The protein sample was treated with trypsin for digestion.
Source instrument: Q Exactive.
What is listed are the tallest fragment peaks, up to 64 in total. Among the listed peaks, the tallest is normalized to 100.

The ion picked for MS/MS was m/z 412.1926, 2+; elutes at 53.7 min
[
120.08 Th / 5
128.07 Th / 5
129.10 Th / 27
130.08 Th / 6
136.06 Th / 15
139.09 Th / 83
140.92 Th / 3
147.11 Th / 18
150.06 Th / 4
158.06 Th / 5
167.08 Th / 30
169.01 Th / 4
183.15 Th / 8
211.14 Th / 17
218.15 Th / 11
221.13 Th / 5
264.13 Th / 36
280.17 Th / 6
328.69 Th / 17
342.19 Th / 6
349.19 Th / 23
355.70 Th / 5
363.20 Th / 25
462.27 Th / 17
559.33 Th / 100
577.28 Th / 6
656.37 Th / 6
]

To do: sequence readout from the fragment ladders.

For precursor m/z 412.1926 and charge 2+: neutral mass 822.371 Da.

We read the y series from the C-terminus, starting from water plus a proton (19.018):
y1 147.11: +128.09 = K
y2 218.15: +71.04 = A
y3 349.19: +131.04 = M
y4 462.27: +113.08 = L/I
y5 559.33: +97.06 = P
y6 656.37: +97.04 = P
What is left from the last y ion to MH+: 167.01 = S(+79.97)

The peptide assignment is S[Phospho]PPLMAK, for which the calculated mass is 822.371 Da. Caveat: nothing in these steps tells L from I.

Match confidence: 99%
Peak annotations:
| m/z | ion |
|---|---|
| 129.10 | y1-H2O |
| 130.08 | y1-NH3 |
| 147.11 | y1 |
| 167.08 | b2-H3PO4 |
| 183.15 | int. PL-CO |
| 211.14 | int. PL |
| 218.15 | y2 |
| 264.13 | b3-H3PO4 |
| 280.17 | y5++ |
| 328.69 | y6++ |
| 342.19 | int. PLM |
| 349.19 | y3 |
| 363.20 | precursor-H3PO4++ |
| 462.27 | y4 |
| 559.33 | y5 |
| 656.37 | y6 |